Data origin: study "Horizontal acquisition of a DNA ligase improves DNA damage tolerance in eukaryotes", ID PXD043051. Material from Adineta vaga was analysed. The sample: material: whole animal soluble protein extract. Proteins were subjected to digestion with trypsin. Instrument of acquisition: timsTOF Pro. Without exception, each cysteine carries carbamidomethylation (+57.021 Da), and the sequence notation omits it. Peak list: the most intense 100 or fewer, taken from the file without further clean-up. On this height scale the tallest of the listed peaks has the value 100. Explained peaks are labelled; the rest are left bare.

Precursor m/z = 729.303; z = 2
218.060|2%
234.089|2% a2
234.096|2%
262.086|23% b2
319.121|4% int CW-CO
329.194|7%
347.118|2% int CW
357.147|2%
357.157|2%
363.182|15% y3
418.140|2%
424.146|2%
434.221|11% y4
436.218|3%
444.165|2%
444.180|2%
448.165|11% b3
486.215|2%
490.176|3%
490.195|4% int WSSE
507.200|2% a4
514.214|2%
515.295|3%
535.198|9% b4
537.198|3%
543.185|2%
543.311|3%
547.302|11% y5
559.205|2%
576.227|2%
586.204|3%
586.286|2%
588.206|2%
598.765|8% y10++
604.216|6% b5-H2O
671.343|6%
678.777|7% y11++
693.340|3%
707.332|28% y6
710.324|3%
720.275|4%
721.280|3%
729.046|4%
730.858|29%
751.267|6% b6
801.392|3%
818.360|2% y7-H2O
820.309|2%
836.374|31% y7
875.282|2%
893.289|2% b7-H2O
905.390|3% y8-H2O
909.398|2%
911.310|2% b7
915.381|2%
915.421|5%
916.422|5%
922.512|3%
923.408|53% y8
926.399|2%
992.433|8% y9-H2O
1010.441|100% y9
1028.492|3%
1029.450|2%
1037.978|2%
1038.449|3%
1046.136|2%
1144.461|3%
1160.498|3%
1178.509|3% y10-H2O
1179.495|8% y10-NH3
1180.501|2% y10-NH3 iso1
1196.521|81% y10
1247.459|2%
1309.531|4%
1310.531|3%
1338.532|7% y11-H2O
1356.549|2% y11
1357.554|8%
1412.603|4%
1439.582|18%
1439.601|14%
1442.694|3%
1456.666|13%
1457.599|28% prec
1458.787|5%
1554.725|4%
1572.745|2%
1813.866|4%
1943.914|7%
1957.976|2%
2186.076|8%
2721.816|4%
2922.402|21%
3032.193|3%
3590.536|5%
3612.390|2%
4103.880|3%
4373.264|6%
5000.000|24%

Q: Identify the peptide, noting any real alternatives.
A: {"TCWSSECLAGMR": "99%"}

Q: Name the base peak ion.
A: m/z: 1010.441 | Ion: y9 | Description: the last 9 residues (SSECLAGMR), charge 1+

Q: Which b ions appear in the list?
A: b2, b3, b4, b6 and b7.

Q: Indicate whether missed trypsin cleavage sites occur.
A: No, none.